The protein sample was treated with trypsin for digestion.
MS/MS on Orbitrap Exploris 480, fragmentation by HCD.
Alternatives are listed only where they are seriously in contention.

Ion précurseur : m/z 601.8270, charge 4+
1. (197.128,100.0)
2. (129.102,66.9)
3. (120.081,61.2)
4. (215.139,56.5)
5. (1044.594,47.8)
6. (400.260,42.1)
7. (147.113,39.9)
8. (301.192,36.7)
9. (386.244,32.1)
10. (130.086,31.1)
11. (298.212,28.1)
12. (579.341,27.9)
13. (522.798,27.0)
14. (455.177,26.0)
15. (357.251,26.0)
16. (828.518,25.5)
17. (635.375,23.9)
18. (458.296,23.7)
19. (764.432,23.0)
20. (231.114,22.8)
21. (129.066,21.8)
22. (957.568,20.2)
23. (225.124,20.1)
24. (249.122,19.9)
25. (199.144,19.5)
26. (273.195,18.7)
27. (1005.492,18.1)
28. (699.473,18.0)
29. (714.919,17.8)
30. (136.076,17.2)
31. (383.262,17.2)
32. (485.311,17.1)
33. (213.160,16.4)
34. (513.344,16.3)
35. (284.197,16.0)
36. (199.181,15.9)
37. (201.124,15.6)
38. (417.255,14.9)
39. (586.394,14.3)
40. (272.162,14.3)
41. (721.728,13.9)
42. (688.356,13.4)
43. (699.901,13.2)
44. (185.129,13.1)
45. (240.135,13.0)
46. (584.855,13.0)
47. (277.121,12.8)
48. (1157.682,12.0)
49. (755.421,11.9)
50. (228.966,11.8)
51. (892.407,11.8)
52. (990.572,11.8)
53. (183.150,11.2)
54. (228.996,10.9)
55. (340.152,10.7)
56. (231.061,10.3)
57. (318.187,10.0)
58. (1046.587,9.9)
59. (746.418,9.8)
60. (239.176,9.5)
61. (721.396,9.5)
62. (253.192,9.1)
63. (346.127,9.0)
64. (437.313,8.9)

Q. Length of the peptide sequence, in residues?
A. 21 amino acid residues.

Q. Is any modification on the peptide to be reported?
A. None to report.

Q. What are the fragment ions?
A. {"147.113": "y_1 +K", "357.251": "y_3 +PI", "458.296": "y_4 +T", "586.394": "y_5 +K", "699.473": "y_6 +L", "828.518": "y_7 +E", "957.568": "y_8 +E", "1044.594": "y_9 +S", "522.798": "y_9^2+", "1157.682": "y_10 +L", "579.341": "y_10^2+", "714.919": "y_13^2+ +SAL", "721.396": "y_19^3+", "129.102": "y_1-H2O", "130.086": "y_1-NH3", "225.124": "b_2-H2O", "340.152": "b_3-H2O", "455.177": "b_4-H2O", "215.139": "a_2", "272.162": "internal SAL", "298.212": "internal ALL", "346.127": "internal SEE", "120.081": "immonium F", "721.728": "y_19^3+ 13C"}

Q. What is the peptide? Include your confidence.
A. {"EIDDFEKVSALLSEELKTPIK": "high"}

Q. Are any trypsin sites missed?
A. After K7 and K17; 2 in total.